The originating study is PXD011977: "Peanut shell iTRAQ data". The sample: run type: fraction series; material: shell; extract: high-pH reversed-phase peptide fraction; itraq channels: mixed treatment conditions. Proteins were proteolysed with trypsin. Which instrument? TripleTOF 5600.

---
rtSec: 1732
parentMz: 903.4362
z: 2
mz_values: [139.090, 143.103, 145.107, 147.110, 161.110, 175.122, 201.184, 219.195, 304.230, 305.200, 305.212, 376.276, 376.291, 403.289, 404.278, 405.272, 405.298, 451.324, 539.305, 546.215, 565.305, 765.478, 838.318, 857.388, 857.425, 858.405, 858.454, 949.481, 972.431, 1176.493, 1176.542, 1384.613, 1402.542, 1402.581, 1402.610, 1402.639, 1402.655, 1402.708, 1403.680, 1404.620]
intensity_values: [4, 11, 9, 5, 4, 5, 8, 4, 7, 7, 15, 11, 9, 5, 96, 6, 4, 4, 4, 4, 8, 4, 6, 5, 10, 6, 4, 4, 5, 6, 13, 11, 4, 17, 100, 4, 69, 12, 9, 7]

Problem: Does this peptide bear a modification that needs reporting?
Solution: Reportable modification: yes; an iTRAQ 8-plex tag on the N-terminus.

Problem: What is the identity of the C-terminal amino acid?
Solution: Residue: arginine (R).

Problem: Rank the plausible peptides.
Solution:
1. [+304.2054]-VPEGFDYELYNR (prob. 99%)

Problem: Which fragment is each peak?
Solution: 404.278 -> b1+, 305.212 -> whole tag, 1176.542 -> y9+, 1384.613 -> y11-H2O+, 857.425 -> y6+, 376.291 -> a1+, 565.305 -> y4+, 175.122 -> y1+, 972.431 -> y7+, 949.481 -> b6+, 546.215 -> int PEGFD, 1402.639 -> y11+